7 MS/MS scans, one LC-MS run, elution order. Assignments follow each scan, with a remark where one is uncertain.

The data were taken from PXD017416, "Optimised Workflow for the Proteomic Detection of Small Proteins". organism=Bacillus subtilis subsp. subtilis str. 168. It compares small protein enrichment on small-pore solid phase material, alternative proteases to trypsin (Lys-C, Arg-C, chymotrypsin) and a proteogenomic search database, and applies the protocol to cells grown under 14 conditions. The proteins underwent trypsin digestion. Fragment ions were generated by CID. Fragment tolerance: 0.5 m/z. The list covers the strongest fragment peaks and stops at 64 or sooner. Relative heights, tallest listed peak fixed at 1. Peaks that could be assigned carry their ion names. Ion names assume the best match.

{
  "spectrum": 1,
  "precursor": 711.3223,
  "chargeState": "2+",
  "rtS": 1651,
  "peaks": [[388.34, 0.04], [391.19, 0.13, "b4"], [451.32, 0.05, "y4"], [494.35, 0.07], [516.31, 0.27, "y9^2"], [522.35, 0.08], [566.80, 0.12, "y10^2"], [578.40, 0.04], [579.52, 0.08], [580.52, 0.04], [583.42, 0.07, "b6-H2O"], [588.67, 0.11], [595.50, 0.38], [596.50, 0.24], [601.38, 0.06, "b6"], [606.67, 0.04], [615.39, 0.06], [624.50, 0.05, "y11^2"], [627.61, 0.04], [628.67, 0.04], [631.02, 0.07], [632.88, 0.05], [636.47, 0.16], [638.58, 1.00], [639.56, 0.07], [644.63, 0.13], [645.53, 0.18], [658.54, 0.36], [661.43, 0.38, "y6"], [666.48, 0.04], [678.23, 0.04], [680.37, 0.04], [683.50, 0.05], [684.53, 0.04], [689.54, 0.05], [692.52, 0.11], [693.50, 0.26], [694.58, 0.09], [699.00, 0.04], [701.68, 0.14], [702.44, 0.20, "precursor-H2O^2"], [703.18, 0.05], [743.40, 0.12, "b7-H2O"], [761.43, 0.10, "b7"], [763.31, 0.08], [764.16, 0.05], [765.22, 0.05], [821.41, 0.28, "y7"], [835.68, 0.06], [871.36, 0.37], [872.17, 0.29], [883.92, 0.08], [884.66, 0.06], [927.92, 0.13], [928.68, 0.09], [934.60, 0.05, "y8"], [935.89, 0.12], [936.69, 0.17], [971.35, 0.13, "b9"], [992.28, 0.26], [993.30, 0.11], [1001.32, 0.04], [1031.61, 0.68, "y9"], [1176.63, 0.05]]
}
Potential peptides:
1. SSDTPLC[Carbamidomethyl]PLC[Carbamidomethyl]GSK - 99%
Formula: C57H96N16O22S2
Calculated mass: 1420.6327 Da
Intensity explained: 30%
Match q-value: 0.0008
Organism: Bacillus subtilis

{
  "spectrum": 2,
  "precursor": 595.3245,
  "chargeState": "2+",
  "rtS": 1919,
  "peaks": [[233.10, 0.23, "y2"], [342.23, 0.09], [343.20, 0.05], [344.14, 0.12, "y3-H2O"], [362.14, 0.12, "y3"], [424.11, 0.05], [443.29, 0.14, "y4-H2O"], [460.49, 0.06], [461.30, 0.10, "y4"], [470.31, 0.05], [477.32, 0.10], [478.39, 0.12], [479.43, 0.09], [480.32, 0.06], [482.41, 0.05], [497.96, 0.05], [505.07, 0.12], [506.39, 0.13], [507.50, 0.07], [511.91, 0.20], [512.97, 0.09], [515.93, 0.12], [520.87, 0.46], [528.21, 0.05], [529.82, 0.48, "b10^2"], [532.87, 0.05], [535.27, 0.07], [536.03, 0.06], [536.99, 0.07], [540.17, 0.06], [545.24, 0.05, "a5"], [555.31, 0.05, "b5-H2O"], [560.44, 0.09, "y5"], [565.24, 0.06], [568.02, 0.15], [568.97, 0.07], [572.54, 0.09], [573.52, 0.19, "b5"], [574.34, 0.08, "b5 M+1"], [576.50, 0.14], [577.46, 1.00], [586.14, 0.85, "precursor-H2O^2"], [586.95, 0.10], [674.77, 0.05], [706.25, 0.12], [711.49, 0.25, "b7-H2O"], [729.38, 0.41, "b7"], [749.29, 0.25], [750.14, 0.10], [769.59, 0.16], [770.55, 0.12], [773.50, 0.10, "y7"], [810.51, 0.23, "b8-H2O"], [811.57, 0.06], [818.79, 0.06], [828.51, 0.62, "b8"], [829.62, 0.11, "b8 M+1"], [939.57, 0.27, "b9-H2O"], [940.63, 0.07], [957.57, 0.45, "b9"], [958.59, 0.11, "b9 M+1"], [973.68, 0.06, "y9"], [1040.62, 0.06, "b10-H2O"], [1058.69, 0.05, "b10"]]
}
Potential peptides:
1. ESTVRGVVETL - 99%
Formula: C50H88N14O19
Calculated mass: 1188.6350 Da
Intensity explained: 51%
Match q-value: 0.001
Organism: Bacillus subtilis

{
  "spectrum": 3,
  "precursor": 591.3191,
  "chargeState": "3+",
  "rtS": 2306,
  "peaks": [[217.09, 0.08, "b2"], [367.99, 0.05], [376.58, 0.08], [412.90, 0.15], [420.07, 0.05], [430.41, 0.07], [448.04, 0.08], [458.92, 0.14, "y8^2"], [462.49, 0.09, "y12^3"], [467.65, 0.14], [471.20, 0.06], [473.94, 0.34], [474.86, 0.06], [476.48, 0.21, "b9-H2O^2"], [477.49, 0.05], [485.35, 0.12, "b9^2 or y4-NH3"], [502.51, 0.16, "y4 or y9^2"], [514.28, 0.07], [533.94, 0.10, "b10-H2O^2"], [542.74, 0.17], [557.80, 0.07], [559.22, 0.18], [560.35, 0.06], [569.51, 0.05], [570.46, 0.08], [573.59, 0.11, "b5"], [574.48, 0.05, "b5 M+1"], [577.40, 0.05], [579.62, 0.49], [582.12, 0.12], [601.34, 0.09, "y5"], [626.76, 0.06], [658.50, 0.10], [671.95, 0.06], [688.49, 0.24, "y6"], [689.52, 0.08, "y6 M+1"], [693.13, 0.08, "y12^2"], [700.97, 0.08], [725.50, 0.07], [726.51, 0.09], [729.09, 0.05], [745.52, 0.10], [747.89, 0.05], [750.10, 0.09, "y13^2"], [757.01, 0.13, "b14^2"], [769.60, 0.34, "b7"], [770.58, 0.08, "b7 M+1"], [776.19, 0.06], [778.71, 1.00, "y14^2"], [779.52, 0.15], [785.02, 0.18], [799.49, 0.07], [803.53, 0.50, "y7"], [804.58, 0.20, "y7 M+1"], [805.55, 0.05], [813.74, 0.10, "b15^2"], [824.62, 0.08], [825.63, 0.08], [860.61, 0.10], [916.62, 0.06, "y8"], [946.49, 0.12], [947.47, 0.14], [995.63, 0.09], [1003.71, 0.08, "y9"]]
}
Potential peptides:
1. DTGNK[Carbamidomethyl]PVSLDSVELIK - 70%
2. something else - 30%

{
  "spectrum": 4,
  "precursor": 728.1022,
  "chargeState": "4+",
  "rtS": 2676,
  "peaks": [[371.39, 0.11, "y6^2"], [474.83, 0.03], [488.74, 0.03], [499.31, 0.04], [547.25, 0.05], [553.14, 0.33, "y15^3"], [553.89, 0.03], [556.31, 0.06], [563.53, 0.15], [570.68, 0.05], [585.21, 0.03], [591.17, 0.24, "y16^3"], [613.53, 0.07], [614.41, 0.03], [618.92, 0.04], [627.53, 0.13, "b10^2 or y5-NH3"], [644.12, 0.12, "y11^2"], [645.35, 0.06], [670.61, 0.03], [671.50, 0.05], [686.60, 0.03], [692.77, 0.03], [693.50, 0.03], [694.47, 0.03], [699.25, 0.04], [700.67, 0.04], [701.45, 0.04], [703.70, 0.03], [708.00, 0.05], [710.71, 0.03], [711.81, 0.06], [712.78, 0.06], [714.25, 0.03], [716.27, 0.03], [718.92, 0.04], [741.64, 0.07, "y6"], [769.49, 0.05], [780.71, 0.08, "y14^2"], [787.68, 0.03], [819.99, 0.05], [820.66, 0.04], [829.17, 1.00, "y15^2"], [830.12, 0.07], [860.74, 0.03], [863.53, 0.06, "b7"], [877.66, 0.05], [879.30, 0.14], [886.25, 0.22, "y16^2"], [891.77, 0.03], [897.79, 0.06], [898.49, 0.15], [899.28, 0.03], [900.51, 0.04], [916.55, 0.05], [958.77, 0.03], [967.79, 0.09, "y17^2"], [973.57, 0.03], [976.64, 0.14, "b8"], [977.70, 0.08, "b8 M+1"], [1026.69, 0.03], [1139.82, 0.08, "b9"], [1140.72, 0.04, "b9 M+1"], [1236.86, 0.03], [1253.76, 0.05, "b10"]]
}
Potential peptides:
1. VAR[Deamidated]FIC[Carbamidomethyl]DIYNPDGTPFEGDPRNNLK - 25%
2. VARFIC[Carbamidomethyl]DIYN[Deamidated]PDGTPFEGDPRNNLK - 5%
3. something else - 70%
The peaks do not settle the modification site.

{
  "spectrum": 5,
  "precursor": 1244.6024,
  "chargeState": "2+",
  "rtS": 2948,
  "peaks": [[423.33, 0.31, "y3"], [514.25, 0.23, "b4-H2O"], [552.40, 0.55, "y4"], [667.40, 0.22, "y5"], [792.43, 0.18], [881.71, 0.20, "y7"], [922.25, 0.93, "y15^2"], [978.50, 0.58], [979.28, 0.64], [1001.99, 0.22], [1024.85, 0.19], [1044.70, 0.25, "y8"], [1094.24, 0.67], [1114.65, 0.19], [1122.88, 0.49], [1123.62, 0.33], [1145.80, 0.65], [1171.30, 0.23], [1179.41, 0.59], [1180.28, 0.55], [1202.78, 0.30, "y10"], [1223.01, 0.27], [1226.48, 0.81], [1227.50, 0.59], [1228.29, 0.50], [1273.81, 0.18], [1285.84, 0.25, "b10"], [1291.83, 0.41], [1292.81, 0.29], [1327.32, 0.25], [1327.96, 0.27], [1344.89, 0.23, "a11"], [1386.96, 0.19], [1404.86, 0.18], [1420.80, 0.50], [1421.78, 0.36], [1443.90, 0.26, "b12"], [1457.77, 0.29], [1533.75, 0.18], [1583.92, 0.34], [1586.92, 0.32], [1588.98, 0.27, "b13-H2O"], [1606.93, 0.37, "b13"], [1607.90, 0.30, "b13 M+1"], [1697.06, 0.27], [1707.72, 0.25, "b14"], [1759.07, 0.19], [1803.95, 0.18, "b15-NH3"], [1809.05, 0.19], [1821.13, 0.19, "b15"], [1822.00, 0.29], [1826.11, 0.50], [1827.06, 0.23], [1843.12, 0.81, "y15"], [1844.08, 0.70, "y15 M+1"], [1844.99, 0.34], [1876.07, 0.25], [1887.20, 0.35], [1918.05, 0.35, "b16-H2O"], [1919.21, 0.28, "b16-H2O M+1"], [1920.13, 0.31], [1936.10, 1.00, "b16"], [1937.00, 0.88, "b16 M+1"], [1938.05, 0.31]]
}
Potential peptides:
1. ELC[Carbamidomethyl]ELPSNWRSAYTLDEYLK picked at isotope +1 - 99%
Formula: C111H167N27O36S
Calculated mass: 2486.1788 Da
Intensity explained: 39%
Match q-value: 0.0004
Organism: Bacillus subtilis

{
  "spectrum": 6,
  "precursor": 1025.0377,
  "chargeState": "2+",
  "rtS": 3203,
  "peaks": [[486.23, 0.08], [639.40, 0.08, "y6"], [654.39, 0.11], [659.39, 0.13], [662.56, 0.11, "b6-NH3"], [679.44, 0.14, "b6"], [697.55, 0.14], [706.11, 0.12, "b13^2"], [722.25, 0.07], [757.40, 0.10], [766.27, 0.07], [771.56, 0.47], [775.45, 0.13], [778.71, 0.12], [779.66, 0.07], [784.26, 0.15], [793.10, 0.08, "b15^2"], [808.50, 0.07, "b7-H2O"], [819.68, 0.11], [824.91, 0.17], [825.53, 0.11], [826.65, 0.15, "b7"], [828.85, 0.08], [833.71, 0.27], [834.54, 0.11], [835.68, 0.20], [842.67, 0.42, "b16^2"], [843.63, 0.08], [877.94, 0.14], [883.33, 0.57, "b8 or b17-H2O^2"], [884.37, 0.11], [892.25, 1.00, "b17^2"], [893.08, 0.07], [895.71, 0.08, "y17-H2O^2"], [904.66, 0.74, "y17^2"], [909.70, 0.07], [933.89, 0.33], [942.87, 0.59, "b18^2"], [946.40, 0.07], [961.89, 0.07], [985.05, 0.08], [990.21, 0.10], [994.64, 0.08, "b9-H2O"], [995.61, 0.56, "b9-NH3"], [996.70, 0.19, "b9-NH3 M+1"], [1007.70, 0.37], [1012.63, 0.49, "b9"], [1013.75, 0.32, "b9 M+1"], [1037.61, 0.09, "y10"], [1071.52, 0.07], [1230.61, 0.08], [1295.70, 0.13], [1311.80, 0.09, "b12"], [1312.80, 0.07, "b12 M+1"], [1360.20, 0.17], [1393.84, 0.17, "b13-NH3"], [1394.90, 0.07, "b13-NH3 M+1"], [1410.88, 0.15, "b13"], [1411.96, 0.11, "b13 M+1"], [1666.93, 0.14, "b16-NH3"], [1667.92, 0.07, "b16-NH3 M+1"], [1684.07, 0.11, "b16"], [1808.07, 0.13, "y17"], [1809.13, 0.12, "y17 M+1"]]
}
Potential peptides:
1. QIPLARFGEPSDVSSVVTF - 99%
Formula: C93H145N23O29
Calculated mass: 2048.0579 Da
Intensity explained: 61%
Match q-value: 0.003
Organism: Bacillus subtilis

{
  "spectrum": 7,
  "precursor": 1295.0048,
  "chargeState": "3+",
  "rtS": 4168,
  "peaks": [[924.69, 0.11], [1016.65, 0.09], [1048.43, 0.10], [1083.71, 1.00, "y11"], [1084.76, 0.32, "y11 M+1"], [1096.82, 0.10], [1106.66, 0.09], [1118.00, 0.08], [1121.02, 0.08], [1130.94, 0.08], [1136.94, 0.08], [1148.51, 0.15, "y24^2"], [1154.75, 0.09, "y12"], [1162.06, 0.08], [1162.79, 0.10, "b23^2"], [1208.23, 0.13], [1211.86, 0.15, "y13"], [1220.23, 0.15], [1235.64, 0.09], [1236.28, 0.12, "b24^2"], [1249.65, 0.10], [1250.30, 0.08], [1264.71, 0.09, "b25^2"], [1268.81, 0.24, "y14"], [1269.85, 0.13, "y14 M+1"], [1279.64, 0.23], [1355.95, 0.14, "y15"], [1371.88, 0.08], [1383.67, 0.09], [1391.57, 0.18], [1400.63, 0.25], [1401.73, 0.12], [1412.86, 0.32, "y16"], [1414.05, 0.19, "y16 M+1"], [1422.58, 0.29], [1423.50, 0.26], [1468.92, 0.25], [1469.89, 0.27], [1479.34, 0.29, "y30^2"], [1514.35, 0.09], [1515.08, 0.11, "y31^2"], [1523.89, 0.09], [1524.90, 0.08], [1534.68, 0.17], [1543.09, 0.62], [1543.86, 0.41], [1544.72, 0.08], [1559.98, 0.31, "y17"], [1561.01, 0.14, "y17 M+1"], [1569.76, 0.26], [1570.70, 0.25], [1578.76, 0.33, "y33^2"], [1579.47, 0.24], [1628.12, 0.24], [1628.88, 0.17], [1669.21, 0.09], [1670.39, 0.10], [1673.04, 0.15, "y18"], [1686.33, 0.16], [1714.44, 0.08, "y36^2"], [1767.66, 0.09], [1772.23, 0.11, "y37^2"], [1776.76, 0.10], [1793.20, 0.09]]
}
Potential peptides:
1. LINDGDVAGAIN[Deamidated]TAFDHTGVDILFGSGGAPEGVLSAVALK - 30%
2. something else - 70%